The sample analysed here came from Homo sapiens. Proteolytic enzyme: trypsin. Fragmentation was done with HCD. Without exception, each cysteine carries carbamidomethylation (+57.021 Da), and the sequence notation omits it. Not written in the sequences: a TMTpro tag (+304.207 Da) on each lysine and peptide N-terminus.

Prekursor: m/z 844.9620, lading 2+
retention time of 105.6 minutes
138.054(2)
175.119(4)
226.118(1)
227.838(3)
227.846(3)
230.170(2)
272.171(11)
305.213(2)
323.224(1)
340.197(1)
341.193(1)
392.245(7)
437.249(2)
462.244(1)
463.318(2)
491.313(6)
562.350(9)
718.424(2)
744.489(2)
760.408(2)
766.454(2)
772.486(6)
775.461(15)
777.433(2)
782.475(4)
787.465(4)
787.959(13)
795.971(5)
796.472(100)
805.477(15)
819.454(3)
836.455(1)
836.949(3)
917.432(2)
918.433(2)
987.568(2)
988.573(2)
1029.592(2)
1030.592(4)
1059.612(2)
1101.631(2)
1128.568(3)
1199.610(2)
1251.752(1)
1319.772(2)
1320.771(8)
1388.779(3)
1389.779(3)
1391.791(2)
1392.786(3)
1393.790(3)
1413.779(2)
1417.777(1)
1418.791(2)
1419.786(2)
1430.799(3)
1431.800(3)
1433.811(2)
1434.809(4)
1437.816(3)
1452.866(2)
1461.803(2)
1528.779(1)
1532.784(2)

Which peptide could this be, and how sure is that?
1. SVAPLPPQRS[Phospho]PR, very high

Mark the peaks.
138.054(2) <none>
175.119(4) <y1>
226.118(1) <none>
227.838(3) <none>
227.846(3) <none>
230.170(2) <none>
272.171(11) <y2>
305.213(2) <tag ion>
323.224(1) <none>
340.197(1) <none>
341.193(1) <y3-H3PO4>
392.245(7) <b1>
437.249(2) <none>
462.244(1) <none>
463.318(2) <a2>
491.313(6) <b2>
562.350(9) <b3>
718.424(2) <none>
744.489(2) <a5>
760.408(2) <none>
766.454(2) <none>
772.486(6) <b5>
775.461(15) <none>
777.433(2) <none>
782.475(4) <none>
787.465(4) <none>
787.959(13) <none>
795.971(5) <precursor-H3PO4++>
796.472(100) <none>
805.477(15) <none>
819.454(3) <y7-H3PO4>
836.455(1) <none>
836.949(3) <none>
917.432(2) <y7>
918.433(2) <none>
987.568(2) <none>
988.573(2) <none>
1029.592(2) <y9-H3PO4>
1030.592(4) <none>
1059.612(2) <none>
1101.631(2) <none>
1128.568(3) <none>
1199.610(2) <none>
1251.752(1) <none>
1319.772(2) <b10-H3PO4>
1320.771(8) <none>
1388.779(3) <none>
1389.779(3) <none>
1391.791(2) <none>
1392.786(3) <none>
1393.790(3) <none>
1413.779(2) <none>
1417.777(1) <none>
1418.791(2) <none>
1419.786(2) <none>
1430.799(3) <none>
1431.800(3) <none>
1433.811(2) <none>
1434.809(4) <none>
1437.816(3) <none>
1452.866(2) <none>
1461.803(2) <none>
1528.779(1) <none>
1532.784(2) <none>

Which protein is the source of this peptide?
Rhotekin (RTKN, Q9BST9), residues 534 to 545.

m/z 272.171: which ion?
m/z 272.171 is due to y2, that is, the last 2 residues (PR), charge 1+.

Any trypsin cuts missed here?
Missed after R9; count 1.

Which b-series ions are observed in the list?
b1, b2, b3 and b5.